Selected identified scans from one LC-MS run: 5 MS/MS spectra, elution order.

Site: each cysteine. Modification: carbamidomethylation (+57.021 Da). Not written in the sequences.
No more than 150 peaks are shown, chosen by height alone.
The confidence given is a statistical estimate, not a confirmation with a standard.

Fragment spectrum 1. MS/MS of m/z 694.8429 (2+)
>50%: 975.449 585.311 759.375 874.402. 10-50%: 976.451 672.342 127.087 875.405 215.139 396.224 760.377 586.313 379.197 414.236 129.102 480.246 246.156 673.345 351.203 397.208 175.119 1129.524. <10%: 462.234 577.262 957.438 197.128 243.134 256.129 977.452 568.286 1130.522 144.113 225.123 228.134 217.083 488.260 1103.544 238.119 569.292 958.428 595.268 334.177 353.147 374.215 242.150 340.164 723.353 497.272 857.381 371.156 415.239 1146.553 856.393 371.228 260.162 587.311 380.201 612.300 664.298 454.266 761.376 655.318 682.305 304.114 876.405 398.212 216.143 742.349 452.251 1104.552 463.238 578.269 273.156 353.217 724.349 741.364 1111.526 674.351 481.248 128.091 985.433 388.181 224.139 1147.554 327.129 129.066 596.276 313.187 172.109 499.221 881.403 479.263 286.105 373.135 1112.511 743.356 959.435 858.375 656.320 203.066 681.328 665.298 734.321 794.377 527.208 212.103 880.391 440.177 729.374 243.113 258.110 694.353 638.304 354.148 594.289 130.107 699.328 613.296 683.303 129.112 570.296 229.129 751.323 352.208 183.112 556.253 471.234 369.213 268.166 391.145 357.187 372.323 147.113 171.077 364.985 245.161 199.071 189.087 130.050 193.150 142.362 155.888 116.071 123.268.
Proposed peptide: ELK(+43.01)TDSSPNQAR 98%
Mods: carbamylation on K3
Molecular formula: C55H93N19O23
Protein's organism: Homo sapiens
Fragment ions:
m/z 129.112: immonium R
m/z 175.119: y1
m/z 189.087: TD-CO internal
m/z 199.071: TD-H2O internal
m/z 203.066: DS internal
m/z 212.103: PN internal
m/z 215.139: a2
m/z 216.143: a2 13C
m/z 217.083: TD internal
m/z 225.123: b2-H2O
m/z 229.129: y2-NH3
m/z 243.134: b2
m/z 245.161: K(+43.01)T-CO internal
m/z 246.156: y2
m/z 273.156: K(+43.01)T internal
m/z 286.105: TDS-H2O internal
m/z 304.114: TDS internal
m/z 340.164: PNQ internal
m/z 357.187: y3-NH3
m/z 374.215: y3
m/z 388.181: K(+43.01)TD internal
m/z 391.145: TDSS internal
m/z 396.224: b3-H2O
m/z 397.208: b3-NH3
m/z 398.212: b3-NH3 13C
m/z 414.236: b3
m/z 415.239: b3 13C
m/z 471.234: y4-NH3
m/z 488.260: y4
m/z 497.272: b4-H2O
m/z 568.286: y5-NH3
m/z 585.311: y5
m/z 586.313: y5 13C
m/z 587.311: y5 13C2
m/z 612.300: b5-H2O
m/z 655.318: y6-NH3
m/z 656.320: y6-NH3 13C
m/z 672.342: y6
m/z 673.345: y6 13C
m/z 674.351: y6 13C2
m/z 699.328: b6-H2O
m/z 741.364: y7-H2O
m/z 742.349: y7-NH3
m/z 743.356: y7-NH3 13C
m/z 759.375: y7
m/z 760.377: y7 13C
m/z 761.376: y7 13C2
m/z 856.393: y8-H2O
m/z 857.381: y8-NH3
m/z 874.402: y8
m/z 875.405: y8 13C
m/z 876.405: y8 13C2
m/z 957.438: y9-H2O
m/z 958.428: y9-NH3
m/z 959.435: y9-NH3 13C
m/z 975.449: y9
m/z 976.451: y9 13C
m/z 977.452: y9 13C2
m/z 1129.524: y10-NH3
m/z 1130.522: y10-NH3 13C
m/z 1146.553: y10
m/z 1147.554: y10 13C

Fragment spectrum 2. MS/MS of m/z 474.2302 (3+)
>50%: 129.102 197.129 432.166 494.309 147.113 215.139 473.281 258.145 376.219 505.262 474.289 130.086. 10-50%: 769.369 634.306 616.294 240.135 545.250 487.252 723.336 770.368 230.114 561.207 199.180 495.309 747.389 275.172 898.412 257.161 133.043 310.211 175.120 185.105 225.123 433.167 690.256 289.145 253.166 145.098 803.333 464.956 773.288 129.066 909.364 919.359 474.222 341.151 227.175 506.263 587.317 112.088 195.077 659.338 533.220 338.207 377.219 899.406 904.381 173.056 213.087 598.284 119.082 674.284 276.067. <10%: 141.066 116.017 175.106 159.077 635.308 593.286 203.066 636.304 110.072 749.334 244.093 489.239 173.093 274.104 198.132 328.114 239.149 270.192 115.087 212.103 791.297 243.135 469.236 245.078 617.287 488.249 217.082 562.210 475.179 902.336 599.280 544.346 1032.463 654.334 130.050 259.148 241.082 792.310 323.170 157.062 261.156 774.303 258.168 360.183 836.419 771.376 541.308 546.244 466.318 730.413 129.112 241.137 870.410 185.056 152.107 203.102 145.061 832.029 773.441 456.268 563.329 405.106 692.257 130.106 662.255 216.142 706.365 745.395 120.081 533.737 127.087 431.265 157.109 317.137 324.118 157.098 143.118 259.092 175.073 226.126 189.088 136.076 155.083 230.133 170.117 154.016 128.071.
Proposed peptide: ELIRCDEETQK 99%
Mods: only the fixed ones
Molecular formula: C57H97N17O23S
Protein's organism: Homo sapiens
Fragment ions:
m/z 112.088: immonium R-NH3
m/z 129.102: y1-H2O
m/z 130.086: y1-NH3
m/z 133.043: immonium C(cam)
m/z 147.113: y1
m/z 215.139: a2
m/z 216.142: a2 13C
m/z 225.123: b2-H2O
m/z 226.126: b2-H2O 13C
m/z 243.135: b2
m/z 257.161: y2-H2O
m/z 258.145: y2-NH3
m/z 259.148: y2-NH3 13C
m/z 275.172: y2
m/z 338.207: b3-H2O
m/z 376.219: y3
m/z 377.219: y3 13C
m/z 405.106: CDE internal
m/z 432.166: RCD internal
m/z 433.167: RCD internal 13C
m/z 487.252: y4-H2O
m/z 494.309: b4-H2O
m/z 495.309: b4-H2O 13C
m/z 505.262: y4
m/z 506.263: y4 13C
m/z 545.250: IRCD internal
m/z 561.207: RCDE internal
m/z 562.210: RCDE internal 13C
m/z 616.294: y5-H2O
m/z 634.306: y5
m/z 635.308: y5 13C
m/z 654.334: b5-H2O
m/z 749.334: y6
m/z 769.369: b6-H2O
m/z 770.368: b6-H2O 13C
m/z 771.376: b6-H2O 13C2
m/z 898.412: b7-H2O
m/z 909.364: y7

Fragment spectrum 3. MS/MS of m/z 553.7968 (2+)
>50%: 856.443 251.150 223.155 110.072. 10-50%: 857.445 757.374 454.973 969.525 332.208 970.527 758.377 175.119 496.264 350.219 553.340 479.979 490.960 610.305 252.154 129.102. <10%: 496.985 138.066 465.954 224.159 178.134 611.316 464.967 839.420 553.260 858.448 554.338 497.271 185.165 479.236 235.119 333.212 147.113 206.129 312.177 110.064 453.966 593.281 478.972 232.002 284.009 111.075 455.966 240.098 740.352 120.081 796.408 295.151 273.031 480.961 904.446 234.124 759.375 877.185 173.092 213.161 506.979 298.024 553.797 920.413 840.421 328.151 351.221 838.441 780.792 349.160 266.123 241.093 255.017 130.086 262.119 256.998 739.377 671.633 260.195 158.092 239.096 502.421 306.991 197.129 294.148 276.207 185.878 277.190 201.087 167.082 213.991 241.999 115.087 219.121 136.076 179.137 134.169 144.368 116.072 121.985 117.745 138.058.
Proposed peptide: HLVFNPSHR 99%
Mods: none
Molecular formula: C50H75N17O12
Protein's organism: Homo sapiens
Fragment ions:
m/z 110.072: immonium H
m/z 111.075: immonium H 13C
m/z 120.081: immonium F
m/z 158.092: y1-NH3
m/z 175.119: y1
m/z 185.165: LV-CO internal
m/z 213.161: LV internal
m/z 223.155: a2
m/z 224.159: a2 13C
m/z 234.124: FN-CO internal
m/z 251.150: b2
m/z 252.154: b2 13C
m/z 262.119: FN internal
m/z 295.151: y2-NH3
m/z 312.177: y2
m/z 332.208: b3-H2O
m/z 333.212: b3-H2O 13C
m/z 350.219: b3
m/z 351.221: b3 13C
m/z 479.236: y4-NH3
m/z 496.264: y4
m/z 497.271: y4 13C
m/z 553.797: precursor 2+
m/z 593.281: y5-NH3
m/z 610.305: y5
m/z 740.352: y6-NH3
m/z 757.374: y6
m/z 758.377: y6 13C
m/z 759.375: y6 13C2
m/z 839.420: y7-NH3
m/z 840.421: y7-NH3 13C
m/z 856.443: y7
m/z 857.445: y7 13C
m/z 858.448: y7 13C2
m/z 969.525: y8
m/z 970.527: y8 13C

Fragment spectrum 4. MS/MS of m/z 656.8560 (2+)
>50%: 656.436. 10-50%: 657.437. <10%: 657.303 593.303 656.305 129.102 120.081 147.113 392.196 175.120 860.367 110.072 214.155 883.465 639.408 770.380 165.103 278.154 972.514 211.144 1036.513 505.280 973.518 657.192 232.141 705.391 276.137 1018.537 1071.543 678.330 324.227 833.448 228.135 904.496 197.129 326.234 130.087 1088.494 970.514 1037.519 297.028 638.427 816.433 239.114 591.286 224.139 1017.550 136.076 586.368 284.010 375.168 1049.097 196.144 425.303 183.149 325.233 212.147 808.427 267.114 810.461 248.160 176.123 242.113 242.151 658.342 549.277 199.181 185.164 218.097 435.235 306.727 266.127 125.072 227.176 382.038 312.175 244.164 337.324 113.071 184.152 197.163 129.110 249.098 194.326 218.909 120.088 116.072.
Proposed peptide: QLTHQSIINMK 99%
Mods: none
Molecular formula: C56H97N17O17S
Protein's organism: Homo sapiens
Fragment ions:
m/z 110.072: immonium H
m/z 129.102: y1-H2O
m/z 130.087: y1-NH3
m/z 147.113: y1
m/z 214.155: a2
m/z 224.139: b2-H2O
m/z 242.151: b2
m/z 278.154: y2
m/z 375.168: y3-NH3
m/z 392.196: y3
m/z 505.280: y4
m/z 591.286: b5-NH3
m/z 678.330: b6-NH3
m/z 705.391: y6
m/z 808.427: b7
m/z 816.433: y7-NH3
m/z 833.448: y7
m/z 904.496: b8-NH3
m/z 970.514: y8
m/z 1017.550: b9-H2O
m/z 1018.537: b9-NH3
m/z 1071.543: y9

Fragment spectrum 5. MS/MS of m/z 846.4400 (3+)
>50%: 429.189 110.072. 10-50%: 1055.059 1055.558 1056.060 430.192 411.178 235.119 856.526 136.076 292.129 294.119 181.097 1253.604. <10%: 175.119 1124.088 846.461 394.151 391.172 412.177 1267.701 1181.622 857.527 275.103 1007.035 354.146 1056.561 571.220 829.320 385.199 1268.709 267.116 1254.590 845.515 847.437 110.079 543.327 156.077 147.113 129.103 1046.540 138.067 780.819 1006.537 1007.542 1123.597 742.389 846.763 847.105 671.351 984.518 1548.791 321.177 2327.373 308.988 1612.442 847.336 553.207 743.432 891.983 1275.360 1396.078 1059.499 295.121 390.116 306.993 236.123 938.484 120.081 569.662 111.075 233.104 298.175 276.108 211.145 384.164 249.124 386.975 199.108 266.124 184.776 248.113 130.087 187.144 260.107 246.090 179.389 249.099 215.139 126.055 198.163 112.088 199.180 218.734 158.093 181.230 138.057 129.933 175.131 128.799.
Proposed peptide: YQHPPEYGAARPAQDISLPLSAR 90%
Mods: none
Molecular formula: C113H173N33O34
Protein's organism: Homo sapiens
Fragment ions:
m/z 110.072: immonium H
m/z 111.075: immonium H 13C
m/z 112.088: immonium R-NH3
m/z 136.076: immonium Y
m/z 158.093: y1-NH3
m/z 175.119: y1
m/z 211.145: LP internal
m/z 235.119: HP internal
m/z 236.123: HP internal 13C
m/z 266.124: QH internal
m/z 275.103: b2-NH3
m/z 276.108: b2-NH3 13C
m/z 292.129: b2
m/z 298.175: SLP internal
m/z 411.178: b3-H2O
m/z 429.189: b3
m/z 430.192: b3 13C
m/z 543.327: y5
m/z 856.526: y8
m/z 857.527: y8 13C
m/z 1006.537: y19 2+
m/z 1046.540: y20-NH3 2+
m/z 1055.059: y20 2+
m/z 1055.558: y20 2+ 13C
m/z 1056.060: y20 2+ 13C2
m/z 1056.561: y20 2+ 13C3
m/z 1123.597: y21 2+
m/z 1267.701: y12
m/z 1268.709: y12 13C

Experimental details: Taxon: Homo sapiens. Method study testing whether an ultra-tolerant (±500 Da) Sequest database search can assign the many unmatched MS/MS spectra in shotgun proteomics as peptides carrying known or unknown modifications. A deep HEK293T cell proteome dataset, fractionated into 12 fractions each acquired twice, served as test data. Conditions of this sample: strain: HEK293T; material: cells; method: Q Exactive, data-dependent MS/MS. Protease used: trypsin. The method of fragmentation was HCD.